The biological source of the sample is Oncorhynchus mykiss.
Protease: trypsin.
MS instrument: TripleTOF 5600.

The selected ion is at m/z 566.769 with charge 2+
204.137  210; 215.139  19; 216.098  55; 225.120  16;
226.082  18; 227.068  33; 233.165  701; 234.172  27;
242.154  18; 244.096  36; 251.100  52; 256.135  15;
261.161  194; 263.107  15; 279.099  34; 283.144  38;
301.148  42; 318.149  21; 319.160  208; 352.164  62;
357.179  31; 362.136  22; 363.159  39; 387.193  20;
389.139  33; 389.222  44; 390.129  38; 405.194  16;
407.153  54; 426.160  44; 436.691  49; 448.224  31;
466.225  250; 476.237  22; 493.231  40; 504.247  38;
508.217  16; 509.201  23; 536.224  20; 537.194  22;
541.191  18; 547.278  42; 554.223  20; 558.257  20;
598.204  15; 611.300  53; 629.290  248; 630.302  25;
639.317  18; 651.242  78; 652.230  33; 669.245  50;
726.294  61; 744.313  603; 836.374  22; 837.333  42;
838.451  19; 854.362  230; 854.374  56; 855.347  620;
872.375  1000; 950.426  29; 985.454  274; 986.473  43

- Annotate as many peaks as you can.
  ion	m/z
y2	204.137
a2	233.165
b2	261.161
y3-18	301.148
y3	319.160
b3	389.222
internal QDY	407.153
y7^2	436.691
y4-18	448.224
y4	466.225
y8^2	493.231
b4	504.247
internal DYFD	541.191
internal QDYF	554.223
precursor-17^2	558.257
y5	629.290
y6	744.313
y7-18	854.374
y7-17	855.347
y7	872.375
y8	985.454

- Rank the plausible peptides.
  - FLQDYFDGK: 99%